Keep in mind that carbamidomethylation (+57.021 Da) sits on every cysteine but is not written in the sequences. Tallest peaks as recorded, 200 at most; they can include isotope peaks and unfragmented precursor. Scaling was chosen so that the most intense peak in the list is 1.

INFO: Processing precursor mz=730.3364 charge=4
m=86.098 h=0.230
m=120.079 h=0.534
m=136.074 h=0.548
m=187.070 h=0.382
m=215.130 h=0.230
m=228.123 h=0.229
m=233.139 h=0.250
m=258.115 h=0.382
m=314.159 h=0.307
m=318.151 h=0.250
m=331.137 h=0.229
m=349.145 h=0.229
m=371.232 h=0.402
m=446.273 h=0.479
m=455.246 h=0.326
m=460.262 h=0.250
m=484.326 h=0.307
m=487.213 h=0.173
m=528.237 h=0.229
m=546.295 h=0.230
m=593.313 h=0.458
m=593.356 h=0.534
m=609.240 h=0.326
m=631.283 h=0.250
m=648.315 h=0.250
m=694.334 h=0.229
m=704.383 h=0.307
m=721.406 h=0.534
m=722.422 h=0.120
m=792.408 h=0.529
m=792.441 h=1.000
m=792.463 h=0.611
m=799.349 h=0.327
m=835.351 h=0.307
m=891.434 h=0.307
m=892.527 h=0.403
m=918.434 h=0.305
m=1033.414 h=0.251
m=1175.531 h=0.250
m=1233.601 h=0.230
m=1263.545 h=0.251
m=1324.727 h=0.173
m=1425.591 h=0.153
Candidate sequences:
1) GEAYNLFEHNCNTFSNEVAQFLTGR, highly likely
Chemical formula: C127H184N36O42S | Theoretical neutral mass: 2917.3090 Da | Precursor mass error: +2.6 ppm | Intensity explained: 47% | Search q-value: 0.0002 | Organism: Homo sapiens | Order not fixed by the main ion series: G1-E2, Y4-L6, F7-N10, N12-V18, L22-R25
Ions assigned: 86.098: immonium L/I, 120.079: immonium F, 136.074: immonium Y, 187.070: b2, 215.130: y4-17(2+), 258.115: b3, 446.273: y4, 460.262: internal-AQFL, 593.356: y5, 631.283: b6-17, 648.315: b6, 704.383: y6-17, 721.406: y6, 792.408: y14(2+), 792.441: y7, 1175.531: b10

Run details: organism=Homo sapiens. The peptides result from digestion with trypsin. The instrument in this experiment was TripleTOF 5600.